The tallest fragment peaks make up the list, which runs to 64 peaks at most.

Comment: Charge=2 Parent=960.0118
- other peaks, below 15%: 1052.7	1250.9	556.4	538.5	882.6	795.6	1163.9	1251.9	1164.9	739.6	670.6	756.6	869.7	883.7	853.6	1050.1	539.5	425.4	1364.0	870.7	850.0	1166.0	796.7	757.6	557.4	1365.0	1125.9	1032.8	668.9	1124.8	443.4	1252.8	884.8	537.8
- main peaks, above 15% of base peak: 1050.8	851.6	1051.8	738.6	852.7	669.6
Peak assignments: 795.6 y_7; 882.6 y_8 +S; 1050.8 y_10 +PA; 1163.9 y_11 +L; 1250.9 y_12 +S; 1364.0 y_13 +L; 443.4 b_4; 556.4 b_5 +L; 669.6 b_6 +L; 756.6 b_7 +S; 869.7 b_8 +L; 1124.8 b_11 +PAS; 425.4 b_4-H2O; 538.5 b_5-H2O; 738.6 b_7-H2O; 851.6 b_8-H2O; 557.4 b_5 M+1; 670.6 b_6 M+1; 739.6 b_7-H2O M+1; 757.6 b_7 M+1; 796.7 y_7 M+1; 852.7 b_8-H2O M+1; 870.7 b_8 M+1; 883.7 y_8 M+1; 1051.8 y_10 M+1; 1164.9 y_11 M+1; 1251.9 y_12 M+1; 1365.0 y_13 M+1
Candidate sequences:
1. [Acetyl]-AEVTLLSLPASPFAM[Oxidation]SVK - high
Modifications: acetylation on the N-terminus and oxidation on M15
Monoisotopic mass: 1918.0122 Da
Mass error: -1.6 ppm
Matched intensity: 92%
Bond coverage: 7 of 17
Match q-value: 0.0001
Precursor neutral mass: 1918.009 Da
Order taken from the database: A1-T4, P9-A10, P12-K18

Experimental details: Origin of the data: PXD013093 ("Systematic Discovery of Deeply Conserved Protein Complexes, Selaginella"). The biological material was derived from Selaginella moellendorffii. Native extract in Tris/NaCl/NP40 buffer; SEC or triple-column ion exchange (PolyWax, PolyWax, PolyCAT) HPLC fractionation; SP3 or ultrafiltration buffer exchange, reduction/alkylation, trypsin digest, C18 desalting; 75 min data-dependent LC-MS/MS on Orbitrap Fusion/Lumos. Sample details: run type: fraction series; material: green tissue; extract: native protein extract, size exclusion chromatography; fraction: SEC fraction 26. Proteins were proteolysed with trypsin. What were the spectra measured on? Orbitrap Fusion Lumos. Fragment masses are of low resolution, good to about 0.5 m/z.